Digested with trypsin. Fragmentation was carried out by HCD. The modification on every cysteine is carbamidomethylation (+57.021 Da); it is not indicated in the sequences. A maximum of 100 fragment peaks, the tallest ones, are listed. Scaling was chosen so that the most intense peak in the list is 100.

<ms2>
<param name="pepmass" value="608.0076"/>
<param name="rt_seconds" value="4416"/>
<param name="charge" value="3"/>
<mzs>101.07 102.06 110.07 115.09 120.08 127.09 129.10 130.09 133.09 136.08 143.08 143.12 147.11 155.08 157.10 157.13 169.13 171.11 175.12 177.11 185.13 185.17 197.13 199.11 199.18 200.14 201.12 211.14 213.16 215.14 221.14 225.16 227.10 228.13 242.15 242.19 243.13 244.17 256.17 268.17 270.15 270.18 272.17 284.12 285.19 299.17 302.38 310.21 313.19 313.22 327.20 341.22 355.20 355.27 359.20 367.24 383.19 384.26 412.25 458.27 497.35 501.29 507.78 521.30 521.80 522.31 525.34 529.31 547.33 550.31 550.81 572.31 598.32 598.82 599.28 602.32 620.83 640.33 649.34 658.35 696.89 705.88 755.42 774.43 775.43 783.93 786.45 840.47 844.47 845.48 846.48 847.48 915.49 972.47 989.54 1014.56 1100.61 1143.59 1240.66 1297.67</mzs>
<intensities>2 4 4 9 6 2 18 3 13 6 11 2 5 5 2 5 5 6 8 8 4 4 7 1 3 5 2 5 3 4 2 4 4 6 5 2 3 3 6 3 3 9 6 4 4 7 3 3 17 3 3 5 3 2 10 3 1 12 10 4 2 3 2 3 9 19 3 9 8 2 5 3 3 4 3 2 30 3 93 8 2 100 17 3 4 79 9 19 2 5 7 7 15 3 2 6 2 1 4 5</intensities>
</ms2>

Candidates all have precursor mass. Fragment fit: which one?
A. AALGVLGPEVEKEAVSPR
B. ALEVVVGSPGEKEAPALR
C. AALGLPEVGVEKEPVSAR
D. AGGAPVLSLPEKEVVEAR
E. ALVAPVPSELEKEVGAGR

A, peptide AALGVLGPEVEKEAVSPR. How many b and y ions match? 24 for A, 3 for B, 13 for C, 2 for D and 2 for E.

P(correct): 0.99
Assignments: 102.06: Imm-E; 115.09: a2; 127.09: int. GP-CO; 129.10: int. GV-CO; 143.08: b2; 143.12: int. LG-CO; 155.08: int. GP; 157.10: int. GV; 157.13: int. AL-CO; 171.11: int. LG; 175.12: y1; 185.13: int. AL; 185.17: int. VL-CO; 199.11: int. PE-CO; 213.16: int. VL; 227.10: int. PE; 242.15: int. ALG; 256.17: b3; 268.17: int. LGP; 270.18: int. LGV; 272.17: y2; 284.12: int. GPE; 285.19: a4; 313.19: b4; 327.20: int. GVLG; 341.22: int. ALGV; 355.20: int. AVSP; 359.20: y3; 367.24: int. VLGP; 383.19: int. GPEV; 384.26: a5; 412.25: b5; 458.27: y4; 497.35: a6; 507.78: y9²⁺; 525.34: b6; 529.31: y5; 620.83: y11²⁺; 649.34: y12²⁺; 658.35: y6; 705.88: y13²⁺; 755.42: y14²⁺; 783.93: y15²⁺; 786.45: y7; 840.47: y16²⁺; 915.49: y8; 1014.56: y9; 1143.59: y10; 1240.66: y11; 1297.67: y12